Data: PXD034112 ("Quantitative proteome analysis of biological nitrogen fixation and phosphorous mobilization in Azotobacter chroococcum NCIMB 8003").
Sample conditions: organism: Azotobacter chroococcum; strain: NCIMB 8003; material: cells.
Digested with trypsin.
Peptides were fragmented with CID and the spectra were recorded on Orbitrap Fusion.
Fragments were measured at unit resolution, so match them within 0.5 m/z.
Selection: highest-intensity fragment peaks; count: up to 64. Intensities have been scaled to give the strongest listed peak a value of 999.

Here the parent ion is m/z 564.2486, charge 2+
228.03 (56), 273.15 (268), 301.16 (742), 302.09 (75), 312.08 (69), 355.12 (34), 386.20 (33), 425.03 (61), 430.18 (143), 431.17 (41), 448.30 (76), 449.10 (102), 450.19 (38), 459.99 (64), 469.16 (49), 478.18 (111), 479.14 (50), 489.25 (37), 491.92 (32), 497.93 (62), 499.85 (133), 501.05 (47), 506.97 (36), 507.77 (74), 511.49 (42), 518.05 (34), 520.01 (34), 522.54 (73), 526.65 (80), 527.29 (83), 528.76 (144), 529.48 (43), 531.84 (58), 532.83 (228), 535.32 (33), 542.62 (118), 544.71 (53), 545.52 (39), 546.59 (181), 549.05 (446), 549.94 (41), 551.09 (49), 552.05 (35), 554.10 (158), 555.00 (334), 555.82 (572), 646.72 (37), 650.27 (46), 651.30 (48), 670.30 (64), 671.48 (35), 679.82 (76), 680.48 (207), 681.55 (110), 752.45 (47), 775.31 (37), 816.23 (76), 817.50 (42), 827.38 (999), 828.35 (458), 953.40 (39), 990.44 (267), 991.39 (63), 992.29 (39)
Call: HYFSDESSR (almost certain, 99%)
Modified residues: none
Elemental formula: C48H66N14O18
Precursor mass error: +13.0 ppm
Matched intensity: 49%
Cleavages seen: 6 of 8
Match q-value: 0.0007
Order not fixed by the main ion series: E6-S8
Interpreted peaks: a2 at 273.15, b2 at 301.16, b3-H2O at 430.18, b3-H2O iso1 at 431.17, b3 at 448.30, y4 at 478.18, b4 at 535.32, precursor-H2O 2+ at 555.00, b5 at 650.27, y6 at 680.48, y6 iso1 at 681.55, y7 at 827.38, y7 iso1 at 828.35, b8 at 953.40, y8 at 990.44, y8 iso1 at 991.39